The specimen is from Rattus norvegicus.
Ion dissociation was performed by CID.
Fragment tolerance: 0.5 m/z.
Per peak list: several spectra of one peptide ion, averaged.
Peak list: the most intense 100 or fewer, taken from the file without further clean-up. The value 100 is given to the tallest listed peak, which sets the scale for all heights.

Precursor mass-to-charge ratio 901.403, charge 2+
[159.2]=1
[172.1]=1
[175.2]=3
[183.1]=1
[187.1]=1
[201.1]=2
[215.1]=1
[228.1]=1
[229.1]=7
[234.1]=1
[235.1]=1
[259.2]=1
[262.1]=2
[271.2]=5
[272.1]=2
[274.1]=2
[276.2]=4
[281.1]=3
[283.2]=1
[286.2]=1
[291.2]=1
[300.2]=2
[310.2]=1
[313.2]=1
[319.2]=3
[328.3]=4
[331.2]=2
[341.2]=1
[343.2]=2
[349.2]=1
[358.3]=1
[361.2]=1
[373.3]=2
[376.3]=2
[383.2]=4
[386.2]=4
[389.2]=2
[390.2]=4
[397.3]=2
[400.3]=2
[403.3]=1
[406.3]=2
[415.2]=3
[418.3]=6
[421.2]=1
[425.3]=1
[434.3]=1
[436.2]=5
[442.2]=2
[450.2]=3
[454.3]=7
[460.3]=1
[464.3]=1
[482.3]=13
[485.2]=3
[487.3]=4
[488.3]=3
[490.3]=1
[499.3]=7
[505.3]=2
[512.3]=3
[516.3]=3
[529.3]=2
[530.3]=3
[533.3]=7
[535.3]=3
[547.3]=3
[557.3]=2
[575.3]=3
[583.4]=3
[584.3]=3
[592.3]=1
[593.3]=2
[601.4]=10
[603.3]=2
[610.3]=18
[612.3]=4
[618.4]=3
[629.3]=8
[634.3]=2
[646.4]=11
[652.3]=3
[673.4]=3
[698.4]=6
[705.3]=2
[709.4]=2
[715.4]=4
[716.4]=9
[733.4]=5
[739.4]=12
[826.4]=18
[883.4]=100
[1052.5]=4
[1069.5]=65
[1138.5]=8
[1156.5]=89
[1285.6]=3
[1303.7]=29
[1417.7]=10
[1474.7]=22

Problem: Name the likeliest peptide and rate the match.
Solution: LDVGNFSWGSECCTRK 0.99

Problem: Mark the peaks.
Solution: y5 610.3 | y6 739.4 | y7 826.4 | y8 883.4 | y8(2+) 442.2 | y9 1069.5 | y9(2+) 535.3 | y10 1156.5 | y11 1303.7 | y11(2+) 652.3 | y12 1417.7 | y13 1474.7 | b2 229.1 | b3 328.3 | b5 499.3 | b6 646.4 | b7 733.4 | y3-18 386.2 | y9-17 1052.5 | y10-18 1138.5 | y11-18 1285.6 | b5-17 482.3 | b6-17 629.3 | b7-18 715.4 | b7-17 716.4 | a6 618.4 | a7 705.3